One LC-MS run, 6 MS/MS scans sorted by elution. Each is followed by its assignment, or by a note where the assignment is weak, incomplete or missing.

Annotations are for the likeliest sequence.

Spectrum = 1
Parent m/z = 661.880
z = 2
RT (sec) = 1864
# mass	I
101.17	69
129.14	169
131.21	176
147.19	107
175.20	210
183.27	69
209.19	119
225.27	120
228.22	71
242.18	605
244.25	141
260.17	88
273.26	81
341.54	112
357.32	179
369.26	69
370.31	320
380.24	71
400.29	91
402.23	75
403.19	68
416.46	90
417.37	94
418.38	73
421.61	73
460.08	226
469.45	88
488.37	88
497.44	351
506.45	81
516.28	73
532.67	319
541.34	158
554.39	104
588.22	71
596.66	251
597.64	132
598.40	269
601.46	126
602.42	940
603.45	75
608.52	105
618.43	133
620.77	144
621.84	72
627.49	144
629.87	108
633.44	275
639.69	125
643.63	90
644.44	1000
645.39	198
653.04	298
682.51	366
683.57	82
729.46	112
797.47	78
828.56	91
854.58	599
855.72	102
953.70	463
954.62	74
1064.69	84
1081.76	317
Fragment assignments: 129.14 is y1-18, 147.19 is y1, 225.27 is b2-17, 242.18 is b2, 244.25 is y2, 370.31 is b3, 400.29 is y3, 469.45 is b4, 497.44 is y4, 541.34 is y9^2, 653.04 is prec-18^2, 682.51 is y5, 683.57 is y5+i, 797.47 is y6, 854.58 is y7, 855.72 is y7+i, 953.70 is y8, 954.62 is y8+i, 1064.69 is y9-17, 1081.76 is y9
Likeliest peptide: LQQVGDK[Carbamidomethyl]PRPK
Match confidence: leaning, 75%

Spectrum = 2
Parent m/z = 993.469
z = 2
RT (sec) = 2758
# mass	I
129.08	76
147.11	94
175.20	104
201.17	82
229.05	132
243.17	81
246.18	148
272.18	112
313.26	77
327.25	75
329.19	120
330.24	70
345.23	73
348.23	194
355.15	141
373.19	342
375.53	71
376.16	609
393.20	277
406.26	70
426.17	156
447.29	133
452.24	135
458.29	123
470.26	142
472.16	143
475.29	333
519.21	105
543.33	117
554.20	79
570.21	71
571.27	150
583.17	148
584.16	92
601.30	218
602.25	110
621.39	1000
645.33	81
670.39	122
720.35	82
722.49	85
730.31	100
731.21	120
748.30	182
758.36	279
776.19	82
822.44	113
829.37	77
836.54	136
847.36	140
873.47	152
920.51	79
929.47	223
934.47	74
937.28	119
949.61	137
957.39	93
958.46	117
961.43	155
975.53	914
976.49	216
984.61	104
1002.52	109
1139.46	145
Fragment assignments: 175.20 is y1, 243.17 is b2, 406.26 is y3-17, 472.16 is b4, 519.21 is y4-18, 543.33 is a5, 554.20 is b5-17, 571.27 is b5, 670.39 is b6, 748.30 is y6-17, 822.44 is y7, 920.51 is b8, 937.28 is y8, 984.61 is prec-18^2
Likeliest peptide: IEDNVVIHEN[Deamidated]GVENM[Oxidation]TR
Match confidence: fairly confident, 95%
Cleavages seen: 8 of 16; Order taken from the database: I1-E2, D3-N4, I7-H8, G11-T16

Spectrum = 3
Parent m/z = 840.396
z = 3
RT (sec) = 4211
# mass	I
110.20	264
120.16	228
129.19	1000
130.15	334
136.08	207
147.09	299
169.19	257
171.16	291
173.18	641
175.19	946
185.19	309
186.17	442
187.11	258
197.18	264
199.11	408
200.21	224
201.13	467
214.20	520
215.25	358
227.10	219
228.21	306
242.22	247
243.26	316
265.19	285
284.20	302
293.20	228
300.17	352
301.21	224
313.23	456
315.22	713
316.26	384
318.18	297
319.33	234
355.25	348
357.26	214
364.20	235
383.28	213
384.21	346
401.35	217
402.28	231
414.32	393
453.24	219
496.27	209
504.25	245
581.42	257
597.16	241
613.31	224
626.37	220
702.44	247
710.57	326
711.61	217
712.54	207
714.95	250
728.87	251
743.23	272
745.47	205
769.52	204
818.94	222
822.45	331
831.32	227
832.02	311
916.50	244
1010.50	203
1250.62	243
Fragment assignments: 120.16 is imm(F), 136.08 is imm(Y), 173.18 is a2, 175.19 is y1, 201.13 is b2, 227.10 is y3^2, 315.22 is b3, 355.25 is y5^2, 414.32 is b4, 453.24 is y3, 496.27 is b5-17, 581.42 is y4, 702.44 is y18^3, 714.95 is y12^2, 1010.50 is y8
Likeliest peptide: TVNVVVTDM[Oxidation]DGTFLDDAKQYDR selected as M+1
Match confidence: fairly confident, 90%
Cleavages seen: 9 of 21; Order taken from the database: T1-V2, V5-D10, G11-L14, D15-A17, Y20-D21

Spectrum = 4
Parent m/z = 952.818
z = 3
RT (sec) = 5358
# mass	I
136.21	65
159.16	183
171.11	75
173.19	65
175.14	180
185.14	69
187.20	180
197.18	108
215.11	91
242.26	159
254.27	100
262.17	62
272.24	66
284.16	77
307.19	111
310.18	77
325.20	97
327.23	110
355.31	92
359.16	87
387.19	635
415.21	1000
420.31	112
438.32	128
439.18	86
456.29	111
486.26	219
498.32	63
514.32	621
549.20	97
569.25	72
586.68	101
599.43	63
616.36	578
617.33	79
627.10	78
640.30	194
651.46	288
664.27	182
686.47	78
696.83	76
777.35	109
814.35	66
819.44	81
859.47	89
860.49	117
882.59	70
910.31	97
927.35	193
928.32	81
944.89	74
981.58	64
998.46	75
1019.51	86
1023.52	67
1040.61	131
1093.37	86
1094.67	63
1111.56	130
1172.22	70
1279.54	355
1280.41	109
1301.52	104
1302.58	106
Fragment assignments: 175.14 is y1, 185.14 is b2, 254.27 is y2-18, 272.24 is y2, 307.19 is y5^2, 359.16 is a4, 387.19 is b4, 420.31 is y7^2, 514.32 is b11^2, 599.43 is b6, 686.47 is b15^2, 814.35 is y16^2, 910.31 is y8, 981.58 is y9, 1094.67 is y10
Likeliest peptide: LAAMLVNAGEGDSAATAAM[Oxidation]LAAILEDPPR selected as M+1
Match confidence: doubtful, 35%
Other candidates: LAAMLVN[Deamidated]AGEGDSAATAAM[Oxidation]LAAILEDPPR, doubtful, 5%; PM[Oxidation]NC[Carbamidomethyl]PGHVQIFNQGLKSYRDLPLR, doubtful, 5%

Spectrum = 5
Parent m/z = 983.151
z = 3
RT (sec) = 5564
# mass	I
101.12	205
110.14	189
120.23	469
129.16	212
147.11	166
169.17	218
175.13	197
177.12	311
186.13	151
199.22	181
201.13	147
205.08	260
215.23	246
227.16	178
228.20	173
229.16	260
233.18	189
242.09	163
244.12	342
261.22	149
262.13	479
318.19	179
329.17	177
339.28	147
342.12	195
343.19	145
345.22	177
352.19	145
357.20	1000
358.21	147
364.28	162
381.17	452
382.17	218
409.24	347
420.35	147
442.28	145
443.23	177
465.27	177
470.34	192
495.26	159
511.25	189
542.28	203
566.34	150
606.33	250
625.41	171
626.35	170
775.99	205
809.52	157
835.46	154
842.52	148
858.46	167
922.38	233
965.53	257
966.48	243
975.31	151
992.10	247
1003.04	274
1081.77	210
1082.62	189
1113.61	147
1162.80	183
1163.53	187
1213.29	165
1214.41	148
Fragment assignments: 175.13 is y1, 201.13 is a2, 229.16 is b2, 329.17 is a3, 339.28 is b3-18, 357.20 is b3, 358.21 is b3+i, 442.28 is a4, 470.34 is b4, 606.33 is y5, 835.46 is y7 or b15^2, 858.46 is b8, 922.38 is y8, 1162.80 is b21-18^2, 1163.53 is y10
Likeliest peptide: IDQLSSDVQTLNAK[Carbamidomethyl]VDQLSNDVNAM[Oxidation]R
Match confidence: doubtful, 35%

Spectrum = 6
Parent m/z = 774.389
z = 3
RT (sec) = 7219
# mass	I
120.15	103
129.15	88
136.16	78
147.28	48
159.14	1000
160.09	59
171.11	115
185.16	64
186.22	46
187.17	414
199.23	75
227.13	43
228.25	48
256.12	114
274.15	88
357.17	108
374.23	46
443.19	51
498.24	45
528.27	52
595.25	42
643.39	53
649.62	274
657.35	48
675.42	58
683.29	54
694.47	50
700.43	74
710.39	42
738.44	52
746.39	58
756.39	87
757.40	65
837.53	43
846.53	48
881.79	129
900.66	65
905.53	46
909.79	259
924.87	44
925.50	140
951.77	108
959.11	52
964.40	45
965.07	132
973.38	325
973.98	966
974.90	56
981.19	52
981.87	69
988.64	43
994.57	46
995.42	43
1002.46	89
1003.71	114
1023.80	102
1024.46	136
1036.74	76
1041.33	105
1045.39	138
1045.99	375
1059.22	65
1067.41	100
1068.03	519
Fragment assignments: nothing assigned
Likeliest peptide: no reliable match

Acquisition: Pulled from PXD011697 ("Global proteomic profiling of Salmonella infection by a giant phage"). The sample was prepared from Salmonella phage SPN3US. Conditions of this sample: material: cells; medium: M9CA medium with glucose. The enzyme used for digestion was trypsin. The instrument in this experiment was Orbitrap Fusion Lumos. Fragment m/z values are accurate only to about 0.5.